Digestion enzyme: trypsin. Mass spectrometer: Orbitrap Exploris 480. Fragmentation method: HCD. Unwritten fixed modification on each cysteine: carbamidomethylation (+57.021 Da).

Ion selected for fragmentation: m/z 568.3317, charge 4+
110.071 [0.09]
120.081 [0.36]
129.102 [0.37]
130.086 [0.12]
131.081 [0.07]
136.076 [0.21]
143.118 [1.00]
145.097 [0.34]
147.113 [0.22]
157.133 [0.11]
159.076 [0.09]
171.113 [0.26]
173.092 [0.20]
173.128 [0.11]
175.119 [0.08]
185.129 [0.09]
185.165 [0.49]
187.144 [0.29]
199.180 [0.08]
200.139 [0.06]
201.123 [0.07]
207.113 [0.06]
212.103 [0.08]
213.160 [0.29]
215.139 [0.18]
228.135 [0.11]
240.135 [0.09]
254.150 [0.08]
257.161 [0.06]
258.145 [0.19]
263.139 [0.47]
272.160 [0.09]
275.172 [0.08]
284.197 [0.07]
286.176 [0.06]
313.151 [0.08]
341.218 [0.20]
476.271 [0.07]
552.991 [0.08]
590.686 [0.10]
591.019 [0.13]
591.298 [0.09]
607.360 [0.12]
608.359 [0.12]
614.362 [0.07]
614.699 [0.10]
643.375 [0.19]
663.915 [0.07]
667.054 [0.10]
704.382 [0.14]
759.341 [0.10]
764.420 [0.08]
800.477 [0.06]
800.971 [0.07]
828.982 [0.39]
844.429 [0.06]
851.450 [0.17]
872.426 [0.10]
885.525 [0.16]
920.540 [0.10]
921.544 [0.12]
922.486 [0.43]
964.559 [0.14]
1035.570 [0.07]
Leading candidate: GITASALGCLLKNRGLSVAIQK (confidence 0.90)
Modified residues: only the fixed ones | Monoisotopic mass: 2269.2940 Da | Error: +1.6 ppm | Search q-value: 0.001 | Measured neutral mass: 2269.298 Da | Order not shown by the fragments: G1-I2, S5-A6, C9-L10, L11-I20
What each peak is: 147.113 -> y1, 275.172 -> y2, 663.915 -> y12++, 800.477 -> y14++, 828.982 -> y15++, 552.991 -> y15+++, 885.525 -> y16++, 590.686 -> y16+++, 964.559 -> y18++, 643.375 -> y18+++, 667.054 -> y19+++, 171.113 -> b2, 272.160 -> b3, 129.102 -> y1-H2O, 130.086 -> y1-NH3, 257.161 -> y2-H2O, 258.145 -> y2-NH3, 254.150 -> b3-H2O, 143.118 -> a2, 286.176 -> ITA internal, 591.019 -> y16+++ isotope
Probable co-eluting peptide: VLAFLDTVEK/2 at m/z 567.83, with 213.160 -> b2, 284.197 -> b3, 476.271 -> y4, 591.298 -> y5, 704.382 -> y6, 851.450 -> y7, 922.486 -> y8, 1035.570 -> y9